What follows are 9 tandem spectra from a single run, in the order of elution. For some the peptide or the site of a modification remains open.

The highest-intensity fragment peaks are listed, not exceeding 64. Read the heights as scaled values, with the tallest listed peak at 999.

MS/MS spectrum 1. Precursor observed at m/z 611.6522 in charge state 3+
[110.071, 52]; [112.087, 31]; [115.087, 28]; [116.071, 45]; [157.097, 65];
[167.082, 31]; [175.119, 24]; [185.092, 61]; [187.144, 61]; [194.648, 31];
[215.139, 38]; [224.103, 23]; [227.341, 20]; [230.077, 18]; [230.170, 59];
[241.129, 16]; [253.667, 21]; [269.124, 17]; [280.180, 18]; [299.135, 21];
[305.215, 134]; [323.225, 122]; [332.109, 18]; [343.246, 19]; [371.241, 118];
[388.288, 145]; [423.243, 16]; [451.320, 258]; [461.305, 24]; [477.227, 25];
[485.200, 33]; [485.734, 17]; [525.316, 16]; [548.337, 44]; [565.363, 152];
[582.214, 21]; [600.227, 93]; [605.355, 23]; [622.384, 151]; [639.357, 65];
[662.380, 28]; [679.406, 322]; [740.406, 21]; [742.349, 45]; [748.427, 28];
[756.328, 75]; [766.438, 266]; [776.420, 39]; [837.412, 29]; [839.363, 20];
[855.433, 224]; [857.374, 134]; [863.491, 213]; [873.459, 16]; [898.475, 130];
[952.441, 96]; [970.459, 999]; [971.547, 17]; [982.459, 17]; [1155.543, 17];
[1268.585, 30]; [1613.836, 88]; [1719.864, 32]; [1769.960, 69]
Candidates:
  ITRPGNTDDPSGGNK(+304.21) (0.99)
Modifications: a TMTpro tag on K15; Molecular formula: C69[13C]7H126N22[15N]2O28; Precursor mass error: -0.1 ppm; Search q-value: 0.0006
Labelled peaks: 112.087 (imm R-NH3), 157.097 (int PS-CO), 167.082 (int PS-H2O), 185.092 (int PS), 187.144 (a2+), 215.139 (b2+), 269.124 (int PGN), 299.135 (int PSGG), 305.215 (tag ion), 332.109 (int TDD), 343.246 (a3+), 371.241 (b3+), 423.243 (y6-H2O++), 451.320 (y1+), 485.200 (int PGNTD), 485.734 (b9++), 525.316 (b5+), 548.337 (y2-NH3+), 565.363 (y2+), 600.227 (int PGNTDD), 605.355 (y3-NH3+), 622.384 (y3+), 639.357 (b6+), 662.380 (y4-NH3+), 679.406 (y4+), 740.406 (b7+), 748.427 (y5-H2O+), 766.438 (y5+), 855.433 (b8+), 863.491 (y6+), 952.441 (b9-H2O+), 970.459 (b9+), 1268.585 (b13+), 1719.864 (y14+)

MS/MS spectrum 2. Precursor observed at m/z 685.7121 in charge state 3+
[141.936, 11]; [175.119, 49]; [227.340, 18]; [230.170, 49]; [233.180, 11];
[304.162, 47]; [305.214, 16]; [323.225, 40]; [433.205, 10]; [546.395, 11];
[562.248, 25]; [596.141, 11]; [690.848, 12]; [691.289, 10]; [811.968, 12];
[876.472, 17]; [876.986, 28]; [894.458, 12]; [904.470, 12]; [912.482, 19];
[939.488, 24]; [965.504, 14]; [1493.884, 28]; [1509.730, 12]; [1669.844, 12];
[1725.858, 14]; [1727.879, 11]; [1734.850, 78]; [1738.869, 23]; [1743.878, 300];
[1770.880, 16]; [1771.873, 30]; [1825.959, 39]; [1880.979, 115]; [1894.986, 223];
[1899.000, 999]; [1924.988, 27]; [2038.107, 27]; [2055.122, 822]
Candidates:
  LK(+304.21)EEQK(+304.21)EEEER (0.90)
Modifications: a TMTpro tag on K2 and a TMTpro tag on K6; Molecular formula: C75[13C]14H149N19[15N]4O31; Precursor mass error: +0.2 ppm; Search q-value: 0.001
Labelled peaks: 175.119 (y1+), 304.162 (y2+), 305.214 (tag ion), 433.205 (y3+), 546.395 (b2+), 562.248 (y4+), 690.848 (y8++), 691.289 (y5+), 811.968 (b8++), 1493.884 (b7+), 1509.730 (y9+), 2055.122 (precursor+)

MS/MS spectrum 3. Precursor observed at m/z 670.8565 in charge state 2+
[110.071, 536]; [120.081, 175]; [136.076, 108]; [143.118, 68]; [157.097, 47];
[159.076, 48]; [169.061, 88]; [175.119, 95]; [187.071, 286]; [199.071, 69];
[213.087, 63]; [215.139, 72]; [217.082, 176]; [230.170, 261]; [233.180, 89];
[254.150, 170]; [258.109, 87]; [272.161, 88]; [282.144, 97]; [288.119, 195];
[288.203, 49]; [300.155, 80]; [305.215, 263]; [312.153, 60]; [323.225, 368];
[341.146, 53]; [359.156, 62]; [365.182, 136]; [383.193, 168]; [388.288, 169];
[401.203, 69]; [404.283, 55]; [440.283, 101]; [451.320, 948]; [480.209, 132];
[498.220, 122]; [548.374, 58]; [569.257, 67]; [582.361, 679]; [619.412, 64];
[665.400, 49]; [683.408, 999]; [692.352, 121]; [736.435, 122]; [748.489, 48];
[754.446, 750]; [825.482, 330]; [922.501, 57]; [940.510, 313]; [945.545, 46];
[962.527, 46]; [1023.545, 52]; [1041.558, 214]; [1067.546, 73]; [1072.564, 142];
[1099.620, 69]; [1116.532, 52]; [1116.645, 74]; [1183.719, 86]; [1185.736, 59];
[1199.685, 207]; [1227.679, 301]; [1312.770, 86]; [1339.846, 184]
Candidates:
  EGITDAATMK(+304.21) (0.99)
Modifications: a TMTpro tag on K10; Molecular formula: C50[13C]7H98N12[15N]2O20S; Precursor mass error: +0.5 ppm; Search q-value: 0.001
Labelled peaks: 159.076 (a2+), 169.061 (b2-H2O+), 187.071 (b2+), 199.071 (int TD-H2O), 215.139 (int IT), 217.082 (int TD), 258.109 (int DAA), 272.161 (a3+), 282.144 (b3-H2O+), 288.119 (int TDA), 300.155 (b3+), 305.215 (tag ion), 359.156 (int TDAA), 383.193 (b4-H2O+), 401.203 (b4+), 451.320 (y1+), 498.220 (b5-H2O+), 569.257 (b6-H2O+), 582.361 (y2+), 665.400 (y3-H2O+), 683.408 (y3+), 736.435 (y4-H2O+), 754.446 (y4+), 825.482 (y5+), 922.501 (y6-H2O+), 940.510 (y6+), 1023.545 (y7-H2O+), 1041.558 (y7+)

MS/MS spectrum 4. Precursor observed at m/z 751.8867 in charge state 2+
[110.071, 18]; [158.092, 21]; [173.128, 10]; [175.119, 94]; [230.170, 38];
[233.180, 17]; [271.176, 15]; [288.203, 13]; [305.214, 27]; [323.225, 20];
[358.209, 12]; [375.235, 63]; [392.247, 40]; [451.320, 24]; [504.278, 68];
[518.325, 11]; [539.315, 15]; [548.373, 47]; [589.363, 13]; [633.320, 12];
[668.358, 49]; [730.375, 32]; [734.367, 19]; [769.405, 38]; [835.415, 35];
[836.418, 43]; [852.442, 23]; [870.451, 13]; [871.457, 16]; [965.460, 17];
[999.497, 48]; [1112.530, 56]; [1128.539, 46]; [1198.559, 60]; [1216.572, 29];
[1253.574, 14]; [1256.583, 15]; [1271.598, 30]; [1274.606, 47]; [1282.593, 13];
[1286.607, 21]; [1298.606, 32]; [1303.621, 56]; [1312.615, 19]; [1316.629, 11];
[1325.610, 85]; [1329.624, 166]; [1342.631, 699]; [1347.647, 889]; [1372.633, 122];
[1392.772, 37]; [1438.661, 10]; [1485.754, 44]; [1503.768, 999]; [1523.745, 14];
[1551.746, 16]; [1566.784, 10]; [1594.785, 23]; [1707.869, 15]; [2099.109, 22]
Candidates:
  (+304.21)-SFETTEESLR (0.90)
Modifications: a TMTpro tag on the N-terminus; Molecular formula: C58[13C]7H104N14[15N]2O24; Precursor mass error: +0.2 ppm; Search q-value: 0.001; Cleavage: one end was not made by the enzyme
Labelled peaks: 158.092 (y1-NH3+), 175.119 (y1+), 271.176 (y2-NH3+), 288.203 (y2+), 305.214 (tag ion), 358.209 (y3-NH3+), 375.235 (y3+), 392.247 (b1+), 504.278 (y4+), 539.315 (b2+), 633.320 (y5+), 668.358 (b3+), 734.367 (y6+), 769.405 (b4+), 835.415 (y7+), 852.442 (b5-H2O+), 870.451 (b5+), 999.497 (b6+), 1128.539 (b7+)

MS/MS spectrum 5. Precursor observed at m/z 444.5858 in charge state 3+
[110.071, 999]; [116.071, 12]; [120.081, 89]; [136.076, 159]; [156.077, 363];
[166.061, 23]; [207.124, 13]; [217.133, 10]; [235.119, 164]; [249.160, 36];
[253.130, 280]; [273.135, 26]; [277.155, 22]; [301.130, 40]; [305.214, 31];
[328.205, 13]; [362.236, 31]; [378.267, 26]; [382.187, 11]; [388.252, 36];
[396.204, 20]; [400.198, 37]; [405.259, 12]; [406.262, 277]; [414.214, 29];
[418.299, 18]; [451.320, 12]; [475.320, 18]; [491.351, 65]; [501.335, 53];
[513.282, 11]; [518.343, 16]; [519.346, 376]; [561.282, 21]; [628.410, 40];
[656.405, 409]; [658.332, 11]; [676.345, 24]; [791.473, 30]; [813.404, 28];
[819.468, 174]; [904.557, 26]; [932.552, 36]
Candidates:
  (+304.21)-TIHYIFPH (0.99)
Modifications: a TMTpro tag on the N-terminus; Molecular formula: C59[13C]7H95N13[15N]2O14; Precursor mass error: -0.2 ppm; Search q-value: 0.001; Cleavage: one end was not made by the enzyme
Labelled peaks: 110.071 (imm H), 120.081 (imm F), 136.076 (imm Y), 156.077 (y1+), 235.119 (y2-H2O+), 249.160 (int YI-CO), 253.130 (y2+), 273.135 (int HY-CO), 277.155 (int YI), 301.130 (int HY), 305.214 (tag ion), 378.267 (a1+), 382.187 (y3-H2O+), 400.198 (y3+), 406.262 (b1+), 414.214 (int IHY), 491.351 (a2+), 501.335 (b2-H2O+), 513.282 (y4+), 519.346 (b2+), 561.282 (int HYIF), 628.410 (a3+), 656.405 (b3+), 676.345 (y5+), 791.473 (a4+), 813.404 (y6+), 819.468 (b4+), 904.557 (a5+), 932.552 (b5+)

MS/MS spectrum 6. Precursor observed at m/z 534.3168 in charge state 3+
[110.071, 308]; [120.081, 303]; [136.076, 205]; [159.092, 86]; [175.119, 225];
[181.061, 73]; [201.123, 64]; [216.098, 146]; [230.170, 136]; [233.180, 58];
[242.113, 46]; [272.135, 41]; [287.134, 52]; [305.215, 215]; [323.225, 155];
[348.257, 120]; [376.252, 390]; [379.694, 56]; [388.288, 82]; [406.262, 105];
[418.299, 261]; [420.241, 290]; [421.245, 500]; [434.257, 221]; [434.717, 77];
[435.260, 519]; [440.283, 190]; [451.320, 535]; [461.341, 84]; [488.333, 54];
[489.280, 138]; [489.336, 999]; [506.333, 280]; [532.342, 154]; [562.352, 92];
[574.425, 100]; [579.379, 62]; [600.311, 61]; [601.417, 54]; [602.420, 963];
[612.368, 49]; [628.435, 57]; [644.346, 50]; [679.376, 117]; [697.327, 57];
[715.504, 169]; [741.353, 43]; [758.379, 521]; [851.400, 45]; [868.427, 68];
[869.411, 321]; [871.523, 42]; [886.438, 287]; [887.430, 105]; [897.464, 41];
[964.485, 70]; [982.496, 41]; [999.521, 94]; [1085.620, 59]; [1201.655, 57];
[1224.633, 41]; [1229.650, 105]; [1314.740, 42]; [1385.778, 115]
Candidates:
  (+304.21)-ALLLQGT(-18.01)ESLNR (0.50)
  (+304.21)-ALLLQGTE(-18.01)SLNR (0.35)
Labelled peaks (best match): 175.119 (y1+), 201.123 (int SL), 272.135 (y2-NH3+), 305.215 (tag ion), 348.257 (a1+), 376.252 (b1+), 379.694 (y7++), 434.717 (y8-H2O++), 461.341 (a2+), 489.280 (y4+), 489.336 (b2+), 574.425 (a3+), 600.311 (y5-H2O+), 602.420 (b3+), 715.504 (b4+), 741.353 (y7-NH3+), 758.379 (y7+), 868.427 (y8-H2O+), 869.411 (y8-NH3+), 886.438 (y8+), 982.496 (y9-NH3+), 999.521 (y9+)

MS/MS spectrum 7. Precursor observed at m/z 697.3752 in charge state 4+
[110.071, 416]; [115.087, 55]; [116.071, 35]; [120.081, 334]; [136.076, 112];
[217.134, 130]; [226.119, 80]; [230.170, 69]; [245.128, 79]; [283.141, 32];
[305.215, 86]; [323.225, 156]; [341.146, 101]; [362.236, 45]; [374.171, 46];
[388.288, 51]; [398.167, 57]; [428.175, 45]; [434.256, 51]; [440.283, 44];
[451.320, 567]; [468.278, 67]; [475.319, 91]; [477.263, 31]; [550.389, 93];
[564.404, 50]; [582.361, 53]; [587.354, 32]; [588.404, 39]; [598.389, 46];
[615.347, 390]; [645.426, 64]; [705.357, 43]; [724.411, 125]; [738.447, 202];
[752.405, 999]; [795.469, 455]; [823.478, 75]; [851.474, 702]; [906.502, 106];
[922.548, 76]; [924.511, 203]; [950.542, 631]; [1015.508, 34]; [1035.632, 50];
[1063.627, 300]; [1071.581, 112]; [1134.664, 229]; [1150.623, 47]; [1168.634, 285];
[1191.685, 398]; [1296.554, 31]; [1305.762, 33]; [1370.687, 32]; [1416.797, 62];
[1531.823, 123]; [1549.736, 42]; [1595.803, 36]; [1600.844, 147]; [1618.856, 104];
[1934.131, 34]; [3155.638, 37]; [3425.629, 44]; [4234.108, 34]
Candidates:
  (+304.21)-YFHVVIAGPQDSPFEGGT(-18.01)FK(+304.21) (0.90)
Modifications: a TMTpro tag on the N-terminus, dehydration on T18 and a TMTpro tag on K20; Molecular formula: C120[13C]14H194N26[15N]4O34; Precursor mass error: -0.3 ppm; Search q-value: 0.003
Labelled peaks: 110.071 (imm H), 120.081 (imm F), 136.076 (imm Y), 217.134 (int PF-CO), 226.119 (int PQ), 245.128 (int PF), 283.141 (int GPQ), 305.215 (tag ion), 341.146 (int PQD), 374.171 (int PFE), 398.167 (int GPQD), 428.175 (int PQDS), 440.283 (a1+), 451.320 (y1+), 468.278 (b1+), 587.354 (a2+), 598.389 (y2+), 615.347 (b2+), 724.411 (a3+), 738.447 (y4+), 752.405 (b3+), 795.469 (y5+), 823.478 (a4+), 851.474 (b4+), 906.502 (y6-H2O+), 922.548 (a5+), 924.511 (y6+), 950.542 (b5+), 1035.632 (a6+), 1063.627 (b6+), 1071.581 (y7+), 1134.664 (b7+), 1150.623 (y8-H2O+), 1168.634 (y8+), 1191.685 (b8+), 1370.687 (y10+), 1416.797 (b10+), 1531.823 (b11+), 1595.803 (y12+), 1600.844 (b12-H2O+), 1618.856 (b12+)

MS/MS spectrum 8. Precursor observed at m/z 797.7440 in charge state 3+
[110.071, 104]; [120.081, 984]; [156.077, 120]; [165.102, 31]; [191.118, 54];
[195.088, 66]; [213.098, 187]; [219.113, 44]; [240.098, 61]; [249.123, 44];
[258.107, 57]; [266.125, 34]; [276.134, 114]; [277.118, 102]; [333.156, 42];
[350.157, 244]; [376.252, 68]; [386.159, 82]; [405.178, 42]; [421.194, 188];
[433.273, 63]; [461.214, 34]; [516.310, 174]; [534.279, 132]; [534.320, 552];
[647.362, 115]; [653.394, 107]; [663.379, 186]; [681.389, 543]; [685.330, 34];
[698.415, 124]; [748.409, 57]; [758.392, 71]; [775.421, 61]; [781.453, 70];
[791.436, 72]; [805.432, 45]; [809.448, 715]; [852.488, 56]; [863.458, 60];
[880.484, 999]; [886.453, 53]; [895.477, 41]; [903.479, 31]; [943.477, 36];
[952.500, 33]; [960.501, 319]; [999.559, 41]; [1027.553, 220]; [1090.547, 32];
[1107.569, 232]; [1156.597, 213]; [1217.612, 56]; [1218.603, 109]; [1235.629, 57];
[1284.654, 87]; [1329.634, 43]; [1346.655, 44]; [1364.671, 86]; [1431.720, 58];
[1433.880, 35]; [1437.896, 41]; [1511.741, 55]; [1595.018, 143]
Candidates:
  (+304.21)-AGTFQAFEQFGQQLLAHGH (0.99)
Modifications: a TMTpro tag on the N-terminus; Molecular formula: C103[13C]7H160N28[15N]2O30; Precursor mass error: +0.4 ppm; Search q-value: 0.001; Cleavage: one end was not made by the enzyme
Labelled peaks: 110.071 (imm H), 120.081 (imm F), 156.077 (y1+), 191.118 (int AF-CO), 195.088 (y2-H2O+), 213.098 (y2+), 219.113 (int AF), 240.098 (int EQ-H2O), 249.123 (int TF), 258.107 (int EQ), 266.125 (int AHG), 276.134 (int FQ), 277.118 (int FE), 333.156 (int QFG), 350.157 (y3+), 376.252 (b1+), 405.178 (int FEQ), 421.194 (y4+), 433.273 (b2+), 461.214 (int QFGQ), 516.310 (b3-H2O+), 534.279 (y5+), 534.320 (b3+), 647.362 (y6+), 653.394 (a4+), 663.379 (b4-H2O+), 681.389 (b4+), 758.392 (y7-NH3+), 775.421 (y7+), 781.453 (a5+), 791.436 (b5-H2O+), 809.448 (b5+), 852.488 (a6+), 863.458 (b6-NH3+), 880.484 (b6+), 886.453 (y8-NH3+), 903.479 (y8+), 943.477 (y9-NH3+), 960.501 (y9+), 999.559 (a7+), 1027.553 (b7+), 1090.547 (y10-NH3+), 1107.569 (y10+), 1156.597 (b8+), 1218.603 (y11-NH3+), 1235.629 (y11+), 1284.654 (b9+), 1346.655 (y12-H2O+), 1364.671 (y12+), 1431.720 (b10+), 1511.741 (y13+)

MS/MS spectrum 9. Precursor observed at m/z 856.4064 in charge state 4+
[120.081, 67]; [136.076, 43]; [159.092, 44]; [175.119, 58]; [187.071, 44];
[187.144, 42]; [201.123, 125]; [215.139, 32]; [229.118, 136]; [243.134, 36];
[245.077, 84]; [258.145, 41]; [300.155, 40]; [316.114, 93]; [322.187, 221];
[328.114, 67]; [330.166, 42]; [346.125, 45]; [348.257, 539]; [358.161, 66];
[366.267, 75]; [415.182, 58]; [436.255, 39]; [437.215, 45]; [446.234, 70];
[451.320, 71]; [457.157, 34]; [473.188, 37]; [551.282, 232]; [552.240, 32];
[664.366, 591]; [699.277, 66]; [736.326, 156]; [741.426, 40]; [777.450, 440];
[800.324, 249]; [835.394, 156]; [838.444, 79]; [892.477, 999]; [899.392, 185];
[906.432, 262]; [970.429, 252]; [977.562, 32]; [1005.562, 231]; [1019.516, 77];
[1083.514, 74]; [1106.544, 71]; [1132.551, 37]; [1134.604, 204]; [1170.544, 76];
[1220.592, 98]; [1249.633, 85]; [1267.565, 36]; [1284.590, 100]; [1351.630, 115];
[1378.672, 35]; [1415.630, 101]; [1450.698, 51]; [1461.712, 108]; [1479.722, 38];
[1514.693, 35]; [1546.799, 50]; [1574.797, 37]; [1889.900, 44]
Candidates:
  (+304.21)-MDLIDLEDETIDAEVMNSLAVTM(+15.99)DDFR selected as M+1 (0.99)
Modifications: a TMTpro tag on the N-terminus and oxidation on M23; Molecular formula: C138[13C]7H234N32[15N]2O54S3; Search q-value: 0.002
Labelled peaks: 120.081 (imm F), 175.119 (y1+), 187.071 (int DA), 187.144 (int TI-CO), 201.123 (int SL), 215.139 (int TI), 229.118 (int DL), 243.134 (int LE), 245.077 (int ED), 300.155 (int IDA), 316.114 (int DAE), 322.187 (y2+), 328.114 (int DET-H2O), 330.166 (int TID), 346.125 (int DET), 358.161 (int DLE), 415.182 (int DAEV), 436.255 (b1+), 437.215 (y3+), 473.188 (int DLED), 551.282 (b2+), 552.240 (y4+), 664.366 (b3+), 699.277 (y5+), 736.326 (y6-CH4SO+), 777.450 (b4+), 800.324 (y6+), 835.394 (y7-CH4SO+), 892.477 (b5+), 899.392 (y7+), 906.432 (y8-CH4SO+), 970.429 (y8+), 977.562 (a6+), 1005.562 (b6+), 1019.516 (y9-CH4SO+), 1083.514 (y9+), 1106.544 (y10-CH4SO+), 1134.604 (b7+), 1170.544 (y10+), 1220.592 (y11-CH4SO+), 1249.633 (b8+), 1267.565 (y11-NH3+), 1284.590 (y11+), 1351.630 (y12-CH4SO+), 1378.672 (b9+), 1415.630 (y12+), 1450.698 (y13-CH4SO+), 1461.712 (b10-H2O+), 1479.722 (b10+), 1514.693 (y13+), 1574.797 (b11-H2O+), 1889.900 (b14-H2O+)

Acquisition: The sample derives from Rattus norvegicus. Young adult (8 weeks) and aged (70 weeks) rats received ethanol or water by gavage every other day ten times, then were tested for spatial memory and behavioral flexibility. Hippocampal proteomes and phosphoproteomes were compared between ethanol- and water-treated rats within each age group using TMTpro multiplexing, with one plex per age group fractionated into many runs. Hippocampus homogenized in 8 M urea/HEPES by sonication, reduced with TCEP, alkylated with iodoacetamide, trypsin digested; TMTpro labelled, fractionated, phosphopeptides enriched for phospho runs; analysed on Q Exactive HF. The sample: material: hippocampus; time: young adult (8 weeks old at start); tmt mix: ethanol gavage and water gavage rats; fraction: 12. Proteolytic enzyme: trypsin. Mass spectrometer: Q Exactive HF.